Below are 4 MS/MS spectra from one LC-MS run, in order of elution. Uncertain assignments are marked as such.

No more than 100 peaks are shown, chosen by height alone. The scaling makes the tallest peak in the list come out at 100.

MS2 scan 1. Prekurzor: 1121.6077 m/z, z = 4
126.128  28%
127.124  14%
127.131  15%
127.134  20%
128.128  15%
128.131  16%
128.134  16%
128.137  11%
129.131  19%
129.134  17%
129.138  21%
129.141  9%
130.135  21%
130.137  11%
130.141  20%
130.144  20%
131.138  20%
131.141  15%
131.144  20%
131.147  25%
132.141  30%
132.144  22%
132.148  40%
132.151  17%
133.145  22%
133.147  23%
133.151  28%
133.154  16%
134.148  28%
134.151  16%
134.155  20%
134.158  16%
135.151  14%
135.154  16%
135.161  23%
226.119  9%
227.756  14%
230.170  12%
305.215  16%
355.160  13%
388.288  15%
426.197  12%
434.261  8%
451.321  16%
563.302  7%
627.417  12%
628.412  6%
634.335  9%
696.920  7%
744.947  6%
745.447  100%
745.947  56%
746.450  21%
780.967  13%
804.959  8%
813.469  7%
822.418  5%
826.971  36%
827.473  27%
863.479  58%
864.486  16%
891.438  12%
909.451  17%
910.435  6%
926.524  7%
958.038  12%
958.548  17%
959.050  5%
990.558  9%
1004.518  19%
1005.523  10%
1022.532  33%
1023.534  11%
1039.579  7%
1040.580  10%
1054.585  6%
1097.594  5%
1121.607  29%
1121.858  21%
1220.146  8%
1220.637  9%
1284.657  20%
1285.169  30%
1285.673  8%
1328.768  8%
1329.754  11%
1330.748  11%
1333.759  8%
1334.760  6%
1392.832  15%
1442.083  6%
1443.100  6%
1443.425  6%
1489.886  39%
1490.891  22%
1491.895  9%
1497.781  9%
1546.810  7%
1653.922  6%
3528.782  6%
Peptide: [TMTpro]-EEASTSLPTK[TMTpro]PTQGASSASEPQEAPPK[TMTpro]PAEDK[TMTpro] picked at isotope +1
Certainty: 98%
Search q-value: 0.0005; Species: Homo sapiens; Residues whose order the peaks leave open: S4-T5, P8-K10, P11-S16, S17-S19, P21-E23, P26-K27, P28-D31
Labelled peaks: 745.447 y8²⁺, 863.479 y5, 745.947 y8²⁺+i, 132.148 tag reporter, 1489.886 y8, 826.971 b10²⁺, 1022.532 b7, 1285.169 b20²⁺+i, 132.141 tag reporter, 126.128 tag reporter, 133.151 tag reporter, 134.148 tag reporter, 827.473 b10²⁺+i, 131.147 tag reporter, 135.161 tag reporter, 133.147 tag reporter, 132.144 tag reporter, 133.145 tag reporter, 1490.891 y8+i, 130.135 tag reporter, 746.450 y8²⁺+2i, 129.138 tag reporter, 134.155 tag reporter, 130.141 tag reporter, 130.144 tag reporter, 127.134 tag reporter, 131.138 tag reporter, 131.144 tag reporter, 1284.657 b20²⁺, 1004.518 b7-H2O, 129.131 tag reporter, 129.134 tag reporter, 909.451 b6, 958.548 y12²⁺+i, 132.151 tag reporter, 133.154 tag reporter, 864.486 y5+i, 128.131 tag reporter, 135.154 tag reporter, 128.134 tag reporter, 134.151 tag reporter, 305.215 cleaved tag, 134.158 tag reporter, 451.321 y1, 131.141 tag reporter, 1392.832 y7, 128.128 tag reporter, 127.131 tag reporter, 127.124 tag reporter, 135.151 tag reporter, 355.160 int. EPQ, 780.967 y9²⁺, 958.038 y12²⁺, 891.438 b6-H2O, 627.417 int. PPK[TMTpro], 426.197 int. PQEA, 128.137 tag reporter, 1023.534 b7+i, 130.137 tag reporter, 1005.523 b7-H2O+i, 1491.895 y8+2i, 226.119 int. PQ, 129.141 tag reporter, 634.335 b3, 1285.673 b20²⁺+2i, 1220.146 b19²⁺, 434.261 b1, 563.302 b2, 696.920 y7²⁺, 959.050 y12²⁺+2i, 822.418 b5, 1097.594 b16²⁺

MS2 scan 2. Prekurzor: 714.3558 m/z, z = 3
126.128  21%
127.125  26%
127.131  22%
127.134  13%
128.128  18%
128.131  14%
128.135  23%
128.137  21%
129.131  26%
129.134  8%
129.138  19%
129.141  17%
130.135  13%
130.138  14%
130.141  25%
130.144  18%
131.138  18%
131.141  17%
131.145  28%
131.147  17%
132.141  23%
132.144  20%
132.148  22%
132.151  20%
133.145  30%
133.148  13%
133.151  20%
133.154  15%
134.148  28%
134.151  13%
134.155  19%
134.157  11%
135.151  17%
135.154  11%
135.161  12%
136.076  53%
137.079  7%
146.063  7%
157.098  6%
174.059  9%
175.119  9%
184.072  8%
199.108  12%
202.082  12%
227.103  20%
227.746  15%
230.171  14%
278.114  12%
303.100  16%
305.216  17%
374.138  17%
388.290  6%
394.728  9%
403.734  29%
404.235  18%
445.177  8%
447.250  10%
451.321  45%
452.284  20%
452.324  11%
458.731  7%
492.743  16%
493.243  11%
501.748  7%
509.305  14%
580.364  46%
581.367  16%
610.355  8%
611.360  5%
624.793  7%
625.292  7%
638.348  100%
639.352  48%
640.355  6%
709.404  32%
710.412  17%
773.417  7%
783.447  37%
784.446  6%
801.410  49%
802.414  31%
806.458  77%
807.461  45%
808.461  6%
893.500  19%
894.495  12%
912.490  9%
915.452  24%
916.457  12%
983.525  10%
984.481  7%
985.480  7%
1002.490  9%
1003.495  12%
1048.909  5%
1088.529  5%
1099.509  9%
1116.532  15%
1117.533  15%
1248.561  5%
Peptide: [TMTpro]-FGEYNSNMSPEEK[TMTpro] picked at isotope +1
Certainty: 98%
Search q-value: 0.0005; Species: Homo sapiens; Residues whose order the peaks leave open: none
Labelled peaks: 638.348 b3, 806.458 y4, 136.076 Y immonium, 801.410 b4, 639.352 b3+i, 580.364 y2, 807.461 y4+i, 451.321 y1, 709.404 y3, 802.414 b4+i, 133.145 tag reporter, 403.734 y4²⁺, 131.145 tag reporter, 134.148 tag reporter, 127.125 tag reporter, 129.131 tag reporter, 130.141 tag reporter, 915.452 b5, 132.141 tag reporter, 128.135 tag reporter, 127.131 tag reporter, 132.148 tag reporter, 126.128 tag reporter, 128.137 tag reporter, 227.103 int. PE, 133.151 tag reporter, 132.151 tag reporter, 132.144 tag reporter, 452.284 b1, 134.155 tag reporter, 893.500 y5, 129.138 tag reporter, 130.144 tag reporter, 128.128 tag reporter, 404.235 y4²⁺+i, 131.138 tag reporter, 129.141 tag reporter, 131.141 tag reporter, 131.147 tag reporter, 305.216 cleaved tag, 710.412 y3+i, 135.151 tag reporter, 581.367 y2+i, 1117.533 b7+i, 133.154 tag reporter, 1116.532 b7, 130.138 tag reporter, 128.131 tag reporter, 509.305 b2, 130.135 tag reporter, 127.134 tag reporter, 134.151 tag reporter, 133.148 tag reporter, 135.161 tag reporter, 916.457 b5+i, 199.108 int. PE-CO, 894.495 y5+i, 278.114 int. YN, 1003.495 b6+i, 202.082 int. NS, 135.154 tag reporter, 452.324 y1+i, 134.157 tag reporter, 447.250 y5²⁺, 1099.509 b7-NH3, 1002.490 b6, 394.728 y4-H2O²⁺, 129.134 tag reporter, 610.355 a3, 445.177 int. MSPE, 184.072 int. NS-H2O, 773.417 a4, 985.480 b6-H2O+i, 984.481 b6-H2O, 137.079 Y immonium+i, 640.355 b3+2i, 808.461 y4+2i, 611.360 a3+i

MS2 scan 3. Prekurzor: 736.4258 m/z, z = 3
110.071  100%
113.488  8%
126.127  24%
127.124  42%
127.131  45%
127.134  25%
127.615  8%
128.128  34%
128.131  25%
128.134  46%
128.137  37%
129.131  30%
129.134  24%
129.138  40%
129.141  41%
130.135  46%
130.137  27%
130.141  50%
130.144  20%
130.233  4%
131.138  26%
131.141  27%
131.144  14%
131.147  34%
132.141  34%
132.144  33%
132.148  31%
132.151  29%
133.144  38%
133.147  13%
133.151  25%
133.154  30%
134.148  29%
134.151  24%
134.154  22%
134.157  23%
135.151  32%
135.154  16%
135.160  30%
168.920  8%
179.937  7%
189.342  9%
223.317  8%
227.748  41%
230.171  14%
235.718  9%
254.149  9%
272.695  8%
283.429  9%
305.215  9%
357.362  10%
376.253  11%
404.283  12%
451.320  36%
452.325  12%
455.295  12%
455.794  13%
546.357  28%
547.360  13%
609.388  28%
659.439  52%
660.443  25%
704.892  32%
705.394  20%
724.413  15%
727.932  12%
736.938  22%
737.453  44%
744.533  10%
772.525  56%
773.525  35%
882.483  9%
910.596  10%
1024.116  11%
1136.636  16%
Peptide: [TMTpro]-AVAILHYPGVASN[Deamidated]GTK[TMTpro]
Certainty: 70%
Alternative assignments: another sequence or form, 30%
Labelled peaks: 110.071 H immonium, 772.525 b5, 659.439 b4, 130.141 tag reporter, 130.135 tag reporter, 128.134 tag reporter, 127.131 tag reporter, 127.124 tag reporter, 129.141 tag reporter, 129.138 tag reporter, 133.144 tag reporter, 128.137 tag reporter, 451.320 y1, 773.525 b5+i, 128.128 tag reporter, 131.147 tag reporter, 132.141 tag reporter, 132.144 tag reporter, 135.151 tag reporter, 132.148 tag reporter, 133.154 tag reporter, 135.160 tag reporter, 129.131 tag reporter, 132.151 tag reporter, 134.148 tag reporter, 609.388 y3, 546.357 b3, 130.137 tag reporter, 131.141 tag reporter, 131.138 tag reporter, 660.443 b4+i, 133.151 tag reporter, 127.134 tag reporter, 128.131 tag reporter, 129.134 tag reporter, 126.127 tag reporter, 134.151 tag reporter, 134.157 tag reporter, 134.154 tag reporter, 130.144 tag reporter, 135.154 tag reporter, 724.413 y4, 131.144 tag reporter, 455.794 b6²⁺+i, 547.360 b3+i, 133.147 tag reporter, 455.295 b6²⁺, 452.325 y1+i, 376.253 b1, 744.533 a5, 254.149 int. PGV, 305.215 cleaved tag, 882.483 y6

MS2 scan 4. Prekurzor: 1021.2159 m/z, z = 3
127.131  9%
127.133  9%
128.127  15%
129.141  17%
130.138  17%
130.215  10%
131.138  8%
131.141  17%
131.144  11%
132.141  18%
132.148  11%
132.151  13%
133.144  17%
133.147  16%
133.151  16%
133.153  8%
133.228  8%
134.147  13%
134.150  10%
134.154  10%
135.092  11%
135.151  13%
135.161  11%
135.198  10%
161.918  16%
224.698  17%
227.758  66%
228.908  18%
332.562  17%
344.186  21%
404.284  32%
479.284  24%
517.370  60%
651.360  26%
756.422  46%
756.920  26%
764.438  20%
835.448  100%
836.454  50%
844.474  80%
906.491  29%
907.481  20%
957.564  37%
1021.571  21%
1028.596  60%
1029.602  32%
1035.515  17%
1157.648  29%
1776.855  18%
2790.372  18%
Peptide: [TMTpro]-VIPDDLAQQNLIVSNTEAPGDDK[TMTpro] picked at isotope +1
Certainty: 85%
Alternative assignments: another sequence or form, 15%
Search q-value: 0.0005; Species: Homo sapiens; Residues whose order the peaks leave open: P3-D5, Q8-T16, P19-K23
Labelled peaks: 835.448 y5, 844.474 b5, 1028.596 b7, 517.370 b2, 836.454 y5+i, 957.564 b6, 404.284 b1, 1029.602 b7+i, 906.491 y6, 132.141 tag reporter, 1035.515 y7, 131.141 tag reporter, 129.141 tag reporter, 133.144 tag reporter, 130.138 tag reporter, 133.147 tag reporter, 133.151 tag reporter, 128.127 tag reporter, 134.147 tag reporter, 132.151 tag reporter, 135.151 tag reporter, 135.161 tag reporter, 132.148 tag reporter, 131.144 tag reporter, 134.150 tag reporter, 134.154 tag reporter, 127.131 tag reporter, 127.133 tag reporter, 131.138 tag reporter, 133.153 tag reporter

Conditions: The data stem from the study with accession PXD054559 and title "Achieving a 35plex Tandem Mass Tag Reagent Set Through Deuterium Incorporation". The sample was taken from Homo sapiens. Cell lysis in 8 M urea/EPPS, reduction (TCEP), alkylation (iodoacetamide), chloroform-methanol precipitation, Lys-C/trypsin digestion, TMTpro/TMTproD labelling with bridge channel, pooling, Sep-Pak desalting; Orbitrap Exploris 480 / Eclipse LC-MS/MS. Cleaved with trypsin. The spectra were recorded with HCD fragmentation.